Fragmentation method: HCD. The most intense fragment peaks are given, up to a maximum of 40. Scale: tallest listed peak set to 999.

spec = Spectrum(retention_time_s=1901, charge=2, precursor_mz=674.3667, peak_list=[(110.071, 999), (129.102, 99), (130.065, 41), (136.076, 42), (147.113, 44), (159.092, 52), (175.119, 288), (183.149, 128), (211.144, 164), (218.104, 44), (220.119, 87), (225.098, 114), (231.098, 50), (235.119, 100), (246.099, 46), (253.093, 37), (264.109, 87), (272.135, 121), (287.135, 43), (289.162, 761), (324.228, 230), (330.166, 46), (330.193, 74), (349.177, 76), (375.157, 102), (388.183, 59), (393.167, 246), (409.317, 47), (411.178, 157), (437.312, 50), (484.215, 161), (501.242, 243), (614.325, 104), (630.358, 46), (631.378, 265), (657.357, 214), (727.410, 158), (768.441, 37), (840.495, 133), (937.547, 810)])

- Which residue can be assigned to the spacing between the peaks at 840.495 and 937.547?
  The gap is 97.052, which matches proline (P), residue mass 97.053.

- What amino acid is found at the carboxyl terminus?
  R = arginine.

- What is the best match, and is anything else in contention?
  1. WSHPLLIPDNR, 0.99

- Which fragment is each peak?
  110.071: immonium H | 159.092: immonium W | 175.119: y(1) | 183.149: PL-CO internal | 211.144: PL internal | 225.098: SH internal | 235.119: HP internal | 272.135: y(2)-NH3 | 289.162: y(2) | 324.228: PLL internal | 393.167: b(3)-H2O | 411.178: b(3) | 437.312: PLLI internal | 484.215: y(4)-NH3 | 501.242: y(4) | 614.325: y(5) | 727.410: y(6) | 840.495: y(7) | 937.547: y(8)

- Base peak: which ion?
  That's immonium H at m/z 110.071, in other words the immonium ion of histidine.

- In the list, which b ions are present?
  b3.